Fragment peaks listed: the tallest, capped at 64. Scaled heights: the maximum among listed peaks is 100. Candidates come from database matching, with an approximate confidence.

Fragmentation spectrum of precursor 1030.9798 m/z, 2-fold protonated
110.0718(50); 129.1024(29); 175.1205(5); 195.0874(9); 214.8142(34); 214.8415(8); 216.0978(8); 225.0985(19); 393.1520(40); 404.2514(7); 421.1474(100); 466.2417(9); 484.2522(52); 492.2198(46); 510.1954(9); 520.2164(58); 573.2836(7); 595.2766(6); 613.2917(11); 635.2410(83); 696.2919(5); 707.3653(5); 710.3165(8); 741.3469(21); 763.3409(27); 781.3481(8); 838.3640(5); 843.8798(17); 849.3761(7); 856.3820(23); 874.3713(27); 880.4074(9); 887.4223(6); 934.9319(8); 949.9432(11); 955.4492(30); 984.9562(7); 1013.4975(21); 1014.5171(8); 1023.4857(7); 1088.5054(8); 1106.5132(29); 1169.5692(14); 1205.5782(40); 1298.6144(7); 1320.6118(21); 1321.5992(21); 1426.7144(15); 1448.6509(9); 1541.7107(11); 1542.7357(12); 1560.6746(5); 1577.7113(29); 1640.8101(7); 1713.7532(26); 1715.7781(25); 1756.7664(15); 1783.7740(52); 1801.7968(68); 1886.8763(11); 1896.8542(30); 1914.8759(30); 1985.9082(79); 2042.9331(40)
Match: [-17.0265]-QDGHVDKETIVDQEHSLAG, 0.99
Chemical formula: C86H133N25O34
Theoretical neutral mass: 2059.9447 Da
Precursor mass error: +0.2 ppm
Intensity explained: 75%
Backbone bonds with an ion: 13 of 18
Source protein: Sigma 54 modulation/S30EA ribosomal protein C-terminal domain-containing protein (LOC100826703, I1GKM4)
Location: 272-290
Precursor neutral mass: 2059.945 Da
Order not shown by the fragments: Q1-H4, T9-I10, H15-S16
Peak labels: immonium H at 110.0718, int. GH at 195.0874, int. HS at 225.0985, a4 at 393.1520, b4 at 421.1474, y5-H2O at 466.2417, y5 at 484.2522, a5 at 492.2198, int. DQEH at 510.1954, b5 at 520.2164, y6-H2O at 595.2766, y6 at 613.2917, b6 at 635.2410, y7 at 741.3469, b7 at 763.3409, y8-H2O at 838.3640, b15-NH3^2 at 849.3761, y8 at 856.3820, b8-H2O at 874.3713, y9 at 955.4492, b18-NH3^2 at 984.9562, b10-H2O at 1088.5054, b10 at 1106.5132, y11 at 1169.5692, b11 at 1205.5782, y12 at 1298.6144, b12 at 1320.6118, y13 at 1426.7144, b13 at 1448.6509, b14-NH3 at 1560.6746, b14 at 1577.7113, y15 at 1640.8101, b16-H2O at 1783.7740, b16 at 1801.7968, a17 at 1886.8763, b17-H2O at 1896.8542, b17 at 1914.8759, b18 at 1985.9082

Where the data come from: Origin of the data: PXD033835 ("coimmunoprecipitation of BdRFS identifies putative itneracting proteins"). The specimen is from Brachypodium distachyon. Recorded for this sample: material: leaf; health: healthy; extract: co-immunoprecipitation eluate, in-gel trypsin digest. Enzyme used for proteolysis: trypsin. The spectra were recorded on Q Exactive HF. Charge deconvolution was applied to those fragments whose charge was readable.